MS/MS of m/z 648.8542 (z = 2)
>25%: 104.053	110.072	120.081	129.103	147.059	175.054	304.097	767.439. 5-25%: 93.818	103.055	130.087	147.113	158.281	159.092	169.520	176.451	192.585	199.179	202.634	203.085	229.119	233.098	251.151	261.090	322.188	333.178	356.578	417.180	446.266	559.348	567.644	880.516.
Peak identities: [(175.05, "b1"), (304.10, "b2"), (104.05, "M immonium"), (147.06, "a1"), (110.07, "H immonium"), (767.44, "y7"), (129.10, "y1-H2O"), (322.19, "LAH internal"), (417.18, "b3"), (130.09, "y1-NH3"), (880.52, "y8"), (446.27, "y4"), (147.11, "y1"), (559.35, "y5"), (333.18, "y3"), (251.15, "HL internal")]
Possible identities: {"(+43.01)-MELLAHLLGEK": "99%"}
Modifications: carbamylation on the N-terminus
Formula: C57H97N15O17S
Error: +2.4 ppm
Intensity explained: 70%
Protein match: Glutathione S-transferase kappa 1 (GSTK1, Q9Y2Q3)
Neutral mass: 1295.694 Da
Order not shown by the fragments: A5-H6, G9-E10

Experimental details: The origin of the sample is Homo sapiens. Conditions of this sample: method: shotgun proteomics, Q Exactive. The proteins underwent trypsin digestion. Ion dissociation was performed by HCD.